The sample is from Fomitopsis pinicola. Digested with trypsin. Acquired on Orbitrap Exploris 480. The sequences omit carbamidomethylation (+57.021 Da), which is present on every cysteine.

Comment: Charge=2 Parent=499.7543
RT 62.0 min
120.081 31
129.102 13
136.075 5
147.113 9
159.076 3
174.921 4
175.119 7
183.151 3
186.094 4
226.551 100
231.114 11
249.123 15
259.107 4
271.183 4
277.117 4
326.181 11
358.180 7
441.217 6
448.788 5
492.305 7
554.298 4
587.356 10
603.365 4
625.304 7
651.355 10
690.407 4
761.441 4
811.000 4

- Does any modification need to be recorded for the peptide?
  Reportable modification: yes; oxidation on M6.

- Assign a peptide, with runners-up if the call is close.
  EFAPLM[+15.9949]FK
How sure: 99%

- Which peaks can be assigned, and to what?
  120.081,F immonium
249.123,a(2)+
129.102,y(1)-H2O+
326.181,y(5)++
587.356,y(5)-CH4SO+
651.355,y(5)+
147.113,y(1)+
358.180,internal PLM[+15.9949]
441.217,y(3)+
554.298,y(4)+
259.107,b(2)-H2O+
277.117,b(2)+

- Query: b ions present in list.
  b2.

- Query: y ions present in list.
  y1, y3, y4 and y5.